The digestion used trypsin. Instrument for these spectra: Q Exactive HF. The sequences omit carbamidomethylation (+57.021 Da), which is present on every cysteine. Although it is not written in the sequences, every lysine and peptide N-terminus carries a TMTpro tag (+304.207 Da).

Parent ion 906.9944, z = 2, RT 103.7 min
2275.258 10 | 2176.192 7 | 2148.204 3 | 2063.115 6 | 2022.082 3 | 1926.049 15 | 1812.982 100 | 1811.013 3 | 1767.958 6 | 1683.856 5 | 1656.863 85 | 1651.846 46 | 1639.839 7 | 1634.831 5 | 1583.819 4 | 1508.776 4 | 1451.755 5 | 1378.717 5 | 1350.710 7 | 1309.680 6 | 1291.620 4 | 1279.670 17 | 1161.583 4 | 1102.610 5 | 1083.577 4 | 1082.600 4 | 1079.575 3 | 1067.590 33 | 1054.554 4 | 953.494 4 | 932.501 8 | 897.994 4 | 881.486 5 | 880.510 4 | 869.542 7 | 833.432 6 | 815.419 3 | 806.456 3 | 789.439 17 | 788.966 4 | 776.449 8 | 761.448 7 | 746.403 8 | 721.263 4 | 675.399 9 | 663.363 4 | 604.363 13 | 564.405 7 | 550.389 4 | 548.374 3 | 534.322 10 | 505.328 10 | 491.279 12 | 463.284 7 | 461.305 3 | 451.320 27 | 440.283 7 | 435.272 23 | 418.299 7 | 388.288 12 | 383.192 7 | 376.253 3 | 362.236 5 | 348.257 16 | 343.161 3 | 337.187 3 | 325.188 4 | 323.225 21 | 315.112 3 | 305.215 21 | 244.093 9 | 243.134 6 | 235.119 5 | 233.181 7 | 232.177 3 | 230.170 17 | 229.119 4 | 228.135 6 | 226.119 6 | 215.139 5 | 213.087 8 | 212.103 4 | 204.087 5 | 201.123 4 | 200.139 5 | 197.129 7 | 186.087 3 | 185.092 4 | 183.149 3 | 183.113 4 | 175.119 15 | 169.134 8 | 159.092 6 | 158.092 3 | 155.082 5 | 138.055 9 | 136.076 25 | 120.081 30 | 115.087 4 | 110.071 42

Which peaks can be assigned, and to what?
120.081 immonium F | 158.092 y1-NH3 | 175.119 y1 | 305.215 whole tag | 362.236 b1 | 435.272 y3 | 463.284 b2 | 534.322 b3 | 746.403 b5 | 815.419 b6-H2O | 833.432 b6 | 881.486 y7 | 897.994 precursor-H2O^2+ | 932.501 b7 | 1067.590 y9 | 1079.575 b8 | 1279.670 y11 | 1350.710 y12 | 1378.717 b11 | 1451.755 y13 | 1812.982 precursor

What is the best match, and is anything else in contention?
1. GTAPDSVFALDFLR: confident

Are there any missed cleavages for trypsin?
No missed cleavages.